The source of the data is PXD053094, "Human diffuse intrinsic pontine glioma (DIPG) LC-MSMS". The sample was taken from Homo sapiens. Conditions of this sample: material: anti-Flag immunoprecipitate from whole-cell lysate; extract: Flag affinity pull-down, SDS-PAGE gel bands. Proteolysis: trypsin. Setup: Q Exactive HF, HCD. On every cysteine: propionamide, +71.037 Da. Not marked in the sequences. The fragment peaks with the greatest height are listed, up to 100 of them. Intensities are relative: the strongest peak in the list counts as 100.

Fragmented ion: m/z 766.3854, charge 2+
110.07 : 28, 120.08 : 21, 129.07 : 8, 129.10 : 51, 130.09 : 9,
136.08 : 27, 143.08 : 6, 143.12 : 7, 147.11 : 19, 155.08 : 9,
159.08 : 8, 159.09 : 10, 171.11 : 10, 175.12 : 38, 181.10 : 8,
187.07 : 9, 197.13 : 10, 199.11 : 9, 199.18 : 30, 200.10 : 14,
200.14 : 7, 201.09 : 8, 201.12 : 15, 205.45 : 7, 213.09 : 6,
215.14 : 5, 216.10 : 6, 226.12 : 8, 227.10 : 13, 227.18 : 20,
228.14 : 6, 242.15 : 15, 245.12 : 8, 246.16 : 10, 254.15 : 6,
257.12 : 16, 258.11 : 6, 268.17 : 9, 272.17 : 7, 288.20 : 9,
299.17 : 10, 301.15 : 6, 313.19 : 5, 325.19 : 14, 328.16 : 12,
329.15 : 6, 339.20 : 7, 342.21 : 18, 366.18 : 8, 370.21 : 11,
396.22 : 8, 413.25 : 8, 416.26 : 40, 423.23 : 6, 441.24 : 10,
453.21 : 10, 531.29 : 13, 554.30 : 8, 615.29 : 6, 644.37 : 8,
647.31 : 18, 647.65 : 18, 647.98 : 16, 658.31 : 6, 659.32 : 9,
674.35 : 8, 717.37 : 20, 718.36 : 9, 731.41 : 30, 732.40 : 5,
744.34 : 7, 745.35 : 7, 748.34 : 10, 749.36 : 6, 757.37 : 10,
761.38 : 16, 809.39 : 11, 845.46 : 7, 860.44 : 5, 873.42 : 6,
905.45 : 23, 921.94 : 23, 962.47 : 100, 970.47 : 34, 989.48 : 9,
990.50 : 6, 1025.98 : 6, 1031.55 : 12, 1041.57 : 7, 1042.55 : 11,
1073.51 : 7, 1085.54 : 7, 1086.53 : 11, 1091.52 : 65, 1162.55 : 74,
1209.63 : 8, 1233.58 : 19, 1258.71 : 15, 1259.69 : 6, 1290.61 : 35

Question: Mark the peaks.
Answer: y1+ at 175.12 | y2+ at 246.16 | y4+ at 416.26 | y5+ at 531.29 | y6+ at 644.37 | y7+ at 731.41 | y8+ at 905.45 | y9+ at 962.47 | y10+ at 1091.52 | y11+ at 1162.55 | y12+ at 1233.58 | y13+ at 1290.61 | b2+ at 129.07 | b3+ at 242.15 | b4+ at 299.17 | b5+ at 370.21 | b6+ at 441.24 | y3-NH3+ at 342.21 | y10-H2O+ at 1073.51 | b6-H2O+ at 423.23 | a6+ at 413.25 | GAA internal at 200.10 | AEG internal at 258.11 | ALGA internal at 313.19 | GAAE internal at 329.15

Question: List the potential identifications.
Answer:
1. GALGAAEGCSLDGLAR (secure, 99%)

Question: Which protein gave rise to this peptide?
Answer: NHS-like protein 1 (NHSL1, Q5SYE7), residues 1546 to 1561.

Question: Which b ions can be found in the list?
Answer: b2, b3, b4, b5 and b6.

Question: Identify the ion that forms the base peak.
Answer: m/z 962.47 corresponds to y9+, i.e. the last 9 residues (GCSLDGLAR), charge 1+.